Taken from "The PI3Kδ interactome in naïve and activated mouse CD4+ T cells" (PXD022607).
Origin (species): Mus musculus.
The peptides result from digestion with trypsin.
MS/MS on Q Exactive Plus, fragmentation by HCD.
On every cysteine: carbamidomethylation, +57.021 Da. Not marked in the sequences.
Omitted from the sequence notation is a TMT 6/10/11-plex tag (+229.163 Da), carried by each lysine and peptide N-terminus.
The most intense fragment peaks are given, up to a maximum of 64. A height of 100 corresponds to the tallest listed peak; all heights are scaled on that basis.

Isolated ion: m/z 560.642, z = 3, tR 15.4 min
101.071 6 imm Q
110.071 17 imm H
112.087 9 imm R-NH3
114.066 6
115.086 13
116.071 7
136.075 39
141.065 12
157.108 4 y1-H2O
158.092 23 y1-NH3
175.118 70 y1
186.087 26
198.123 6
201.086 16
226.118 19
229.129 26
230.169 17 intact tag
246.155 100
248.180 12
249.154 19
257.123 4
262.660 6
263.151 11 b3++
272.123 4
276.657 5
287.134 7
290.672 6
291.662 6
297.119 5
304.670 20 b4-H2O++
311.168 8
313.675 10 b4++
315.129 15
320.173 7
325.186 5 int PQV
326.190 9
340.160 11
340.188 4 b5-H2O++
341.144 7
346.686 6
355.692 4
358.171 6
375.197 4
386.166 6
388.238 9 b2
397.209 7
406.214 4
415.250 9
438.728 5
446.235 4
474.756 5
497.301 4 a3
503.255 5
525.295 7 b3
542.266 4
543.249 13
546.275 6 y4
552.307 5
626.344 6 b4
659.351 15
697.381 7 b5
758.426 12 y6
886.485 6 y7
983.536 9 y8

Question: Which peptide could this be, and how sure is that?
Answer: ASHTAPQVLFSHR
Estimated confidence: 0.99

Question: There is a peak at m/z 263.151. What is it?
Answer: m/z 263.151 is identified as b3++, representing the first 3 residues (ASH), charge 2+.